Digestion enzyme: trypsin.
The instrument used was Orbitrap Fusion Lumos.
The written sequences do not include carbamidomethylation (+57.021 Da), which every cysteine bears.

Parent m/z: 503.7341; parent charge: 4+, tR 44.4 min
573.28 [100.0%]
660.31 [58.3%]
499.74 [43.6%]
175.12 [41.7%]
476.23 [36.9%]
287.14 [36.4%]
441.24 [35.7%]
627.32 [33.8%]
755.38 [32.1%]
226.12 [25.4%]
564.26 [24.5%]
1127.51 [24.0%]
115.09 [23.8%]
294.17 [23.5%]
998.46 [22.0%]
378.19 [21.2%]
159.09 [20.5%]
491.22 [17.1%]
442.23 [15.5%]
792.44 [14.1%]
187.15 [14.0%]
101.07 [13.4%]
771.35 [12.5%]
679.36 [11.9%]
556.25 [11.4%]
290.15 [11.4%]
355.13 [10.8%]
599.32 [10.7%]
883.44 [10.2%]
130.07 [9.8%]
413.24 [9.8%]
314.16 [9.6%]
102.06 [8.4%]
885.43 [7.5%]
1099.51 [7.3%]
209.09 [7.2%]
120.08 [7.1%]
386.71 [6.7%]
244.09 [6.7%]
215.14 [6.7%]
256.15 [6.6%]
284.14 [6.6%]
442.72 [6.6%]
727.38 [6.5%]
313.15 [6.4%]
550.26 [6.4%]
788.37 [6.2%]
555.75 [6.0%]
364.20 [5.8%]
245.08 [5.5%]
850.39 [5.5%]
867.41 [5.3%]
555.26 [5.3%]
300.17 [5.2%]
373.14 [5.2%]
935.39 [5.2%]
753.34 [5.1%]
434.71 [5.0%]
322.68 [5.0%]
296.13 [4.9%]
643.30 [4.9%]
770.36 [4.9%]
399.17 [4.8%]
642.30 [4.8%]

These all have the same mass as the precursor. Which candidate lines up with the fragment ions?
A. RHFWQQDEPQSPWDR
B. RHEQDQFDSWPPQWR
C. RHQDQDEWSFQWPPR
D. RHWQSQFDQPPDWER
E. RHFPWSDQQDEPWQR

Candidate A. How many b and y ions match? 19 for A, 2 for B, 2 for C, 2 for D and 3 for E.

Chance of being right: 0.99
Peak identities: 101.07: imm(Q), 102.06: imm(E), 120.08: imm(F), 159.09: imm(W), 175.12: y1, 226.12: internal PQ, 244.09: internal QD, 245.08: internal DE, 256.15: internal PW-28, 284.14: internal PW, 287.14: y4(2+), 290.15: y2, 294.17: b2, 313.15: internal PQS, 314.16: b4(2+), 355.13: internal QDE-18, 373.14: internal QDE, 378.19: b5(2+), 399.17: internal PWD, 413.24: a3, 434.71: y7-17(2+), 441.24: b3, 476.23: y3, 491.22: b7-17(2+), 499.74: b7(2+), 555.26: b8-18(2+), 555.75: b8-17(2+), 556.25: y4-17, 564.26: b8(2+), 573.28: y4, 599.32: a4, 627.32: b4, 642.30: y5-18, 660.31: y5, 727.38: a5, 755.38: b5, 770.36: y6-18, 771.35: y6-17, 788.37: y6, 867.41: y7-18, 883.44: b6, 885.43: y7, 998.46: b7, 1099.51: a8, 1127.51: b8